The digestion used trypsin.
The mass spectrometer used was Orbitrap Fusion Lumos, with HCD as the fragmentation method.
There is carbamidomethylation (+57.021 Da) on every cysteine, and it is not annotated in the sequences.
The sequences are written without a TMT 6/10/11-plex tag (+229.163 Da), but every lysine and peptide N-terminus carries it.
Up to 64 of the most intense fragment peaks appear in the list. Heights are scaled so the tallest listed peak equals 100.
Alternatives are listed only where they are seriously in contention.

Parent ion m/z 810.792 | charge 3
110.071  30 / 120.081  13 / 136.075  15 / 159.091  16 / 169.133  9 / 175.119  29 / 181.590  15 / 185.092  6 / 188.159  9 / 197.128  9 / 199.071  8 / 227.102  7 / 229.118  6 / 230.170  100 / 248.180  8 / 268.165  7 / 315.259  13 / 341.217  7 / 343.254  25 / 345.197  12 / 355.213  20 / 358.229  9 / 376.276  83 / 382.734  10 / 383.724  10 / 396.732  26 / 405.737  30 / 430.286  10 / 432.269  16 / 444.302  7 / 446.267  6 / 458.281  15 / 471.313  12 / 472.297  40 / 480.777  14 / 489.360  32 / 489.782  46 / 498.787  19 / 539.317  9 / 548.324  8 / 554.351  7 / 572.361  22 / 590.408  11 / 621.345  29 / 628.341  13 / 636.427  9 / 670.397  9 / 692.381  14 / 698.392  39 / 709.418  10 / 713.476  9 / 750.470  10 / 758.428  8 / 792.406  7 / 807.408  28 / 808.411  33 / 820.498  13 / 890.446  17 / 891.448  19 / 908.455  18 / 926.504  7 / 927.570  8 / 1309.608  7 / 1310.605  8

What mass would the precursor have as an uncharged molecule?
2429.354 Da, where the mass equals 3 times (m/z − 1.00728).

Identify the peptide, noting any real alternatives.
1. QITHTVSVLSEWTETLK 99%

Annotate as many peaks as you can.
whole tag	230.170
y1	376.276
b7-18(2+)	489.782
y2	489.360
b5(2+)	405.737
immonium H	110.071
b5-18(2+)	396.732
b3	572.361
b4(2+)	355.213
b7(2+)	498.787
immonium W	159.091
y5	820.498
b2	471.313
y3	590.408
b4	709.418
b8-18(2+)	539.317
b1	358.229
b8(2+)	548.324
b3-18	554.351
b6-18(2+)	446.267

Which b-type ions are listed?
b1, b2, b3, b4, b5, b7 and b8.